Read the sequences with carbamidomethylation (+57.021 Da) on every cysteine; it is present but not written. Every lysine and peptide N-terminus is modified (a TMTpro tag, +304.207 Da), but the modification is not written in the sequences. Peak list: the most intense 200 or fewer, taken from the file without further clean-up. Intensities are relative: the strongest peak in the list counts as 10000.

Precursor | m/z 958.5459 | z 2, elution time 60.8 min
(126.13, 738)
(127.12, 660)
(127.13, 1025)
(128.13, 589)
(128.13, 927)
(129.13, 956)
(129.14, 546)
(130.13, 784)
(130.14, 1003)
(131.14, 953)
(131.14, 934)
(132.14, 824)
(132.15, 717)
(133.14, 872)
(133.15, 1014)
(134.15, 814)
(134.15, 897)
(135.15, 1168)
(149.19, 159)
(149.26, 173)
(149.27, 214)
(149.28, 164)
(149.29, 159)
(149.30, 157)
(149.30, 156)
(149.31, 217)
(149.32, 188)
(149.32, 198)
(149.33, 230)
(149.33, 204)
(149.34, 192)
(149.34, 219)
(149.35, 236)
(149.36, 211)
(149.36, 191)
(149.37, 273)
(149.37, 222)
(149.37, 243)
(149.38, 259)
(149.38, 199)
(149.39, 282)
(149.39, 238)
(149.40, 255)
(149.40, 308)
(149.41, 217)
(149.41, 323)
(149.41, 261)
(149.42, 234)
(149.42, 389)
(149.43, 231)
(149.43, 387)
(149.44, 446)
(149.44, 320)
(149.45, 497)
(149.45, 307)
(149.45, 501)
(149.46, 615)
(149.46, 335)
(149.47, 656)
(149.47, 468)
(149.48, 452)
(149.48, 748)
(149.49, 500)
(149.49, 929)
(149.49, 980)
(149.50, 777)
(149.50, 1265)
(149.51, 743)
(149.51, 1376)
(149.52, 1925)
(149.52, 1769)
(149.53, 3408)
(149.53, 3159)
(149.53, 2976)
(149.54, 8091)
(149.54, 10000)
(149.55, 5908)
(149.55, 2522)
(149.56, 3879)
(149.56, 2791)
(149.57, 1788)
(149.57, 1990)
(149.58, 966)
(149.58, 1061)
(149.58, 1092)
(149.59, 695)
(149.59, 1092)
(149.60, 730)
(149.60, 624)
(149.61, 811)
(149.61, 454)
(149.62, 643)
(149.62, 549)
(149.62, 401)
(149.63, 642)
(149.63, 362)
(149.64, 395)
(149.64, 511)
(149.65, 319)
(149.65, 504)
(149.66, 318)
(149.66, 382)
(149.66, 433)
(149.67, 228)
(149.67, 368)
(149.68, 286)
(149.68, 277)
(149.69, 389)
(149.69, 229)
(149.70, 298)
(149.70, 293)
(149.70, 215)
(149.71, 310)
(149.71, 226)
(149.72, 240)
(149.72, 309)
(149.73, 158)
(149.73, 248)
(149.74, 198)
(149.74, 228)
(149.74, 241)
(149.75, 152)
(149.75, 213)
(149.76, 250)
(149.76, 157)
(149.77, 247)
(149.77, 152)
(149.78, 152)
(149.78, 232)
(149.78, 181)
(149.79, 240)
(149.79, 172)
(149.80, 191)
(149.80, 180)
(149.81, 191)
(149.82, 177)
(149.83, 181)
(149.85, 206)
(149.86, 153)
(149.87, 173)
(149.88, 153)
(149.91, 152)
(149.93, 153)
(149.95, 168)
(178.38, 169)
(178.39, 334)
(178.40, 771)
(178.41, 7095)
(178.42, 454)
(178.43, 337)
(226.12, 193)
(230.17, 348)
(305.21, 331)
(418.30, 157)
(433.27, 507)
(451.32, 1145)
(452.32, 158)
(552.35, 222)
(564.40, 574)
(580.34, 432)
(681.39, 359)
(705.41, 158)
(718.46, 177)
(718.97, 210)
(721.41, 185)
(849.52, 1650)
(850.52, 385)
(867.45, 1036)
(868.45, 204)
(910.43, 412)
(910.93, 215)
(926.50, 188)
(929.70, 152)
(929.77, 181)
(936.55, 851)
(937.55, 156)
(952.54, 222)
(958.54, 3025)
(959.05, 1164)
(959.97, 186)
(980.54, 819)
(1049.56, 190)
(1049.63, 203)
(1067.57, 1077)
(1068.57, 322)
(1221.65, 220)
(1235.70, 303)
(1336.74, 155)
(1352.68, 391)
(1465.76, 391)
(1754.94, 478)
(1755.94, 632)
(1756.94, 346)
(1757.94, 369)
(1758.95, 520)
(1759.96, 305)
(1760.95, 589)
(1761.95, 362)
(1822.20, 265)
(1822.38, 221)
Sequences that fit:
1) GAFTGEISPGMIK (confidence 80%)
2) something unlisted (confidence 20%)
Observed mass: 1915.077 Da
Interpreted peaks: 451.32 (y1) | 564.40 (y2) | 849.52 (y5) | 936.55 (y6) | 1049.63 (y7) | 1235.70 (y9) | 1336.74 (y10) | 433.27 (b2) | 580.34 (b3) | 681.39 (b4) | 867.45 (b6) | 980.54 (b7) | 1067.57 (b8) | 1221.65 (b10) | 1352.68 (b11) | 1465.76 (b12) | 1049.56 (b8-H2O) | 552.35 (a3) | 952.54 (a7) | 958.54 (p 2+) | 305.21 (tag ion) | 126.13 (tag reporter) | 127.12 (tag reporter) | 127.13 (tag reporter) | 128.13 (tag reporter) | 128.13 (tag reporter) | 129.13 (tag reporter) | 129.14 (tag reporter) | 130.13 (tag reporter) | 130.14 (tag reporter) | 131.14 (tag reporter) | 131.14 (tag reporter) | 132.14 (tag reporter) | 132.15 (tag reporter) | 133.14 (tag reporter) | 133.15 (tag reporter) | 134.15 (tag reporter) | 134.15 (tag reporter) | 135.15 (tag reporter) | 452.32 (y1 M+1) | 850.52 (y5 M+1) | 868.45 (b6 M+1) | 937.55 (y6 M+1) | 959.05 (p 2+ M+1) | 1068.57 (b8 M+1)

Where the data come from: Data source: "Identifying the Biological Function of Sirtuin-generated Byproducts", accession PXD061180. Sample source (organism): Homo sapiens. Conditions of this sample: strain: HCT116; material: cell lysate; extract: soluble fraction after 48-58 °C heat gradient; multiplexed treatments: water control, O-acetyl-ADP-ribose, ADP-ribose, nicotinamide, NAD, AMP (1 mM each). Digested with trypsin. Instrument: Orbitrap Fusion Lumos; fragmentation: HCD.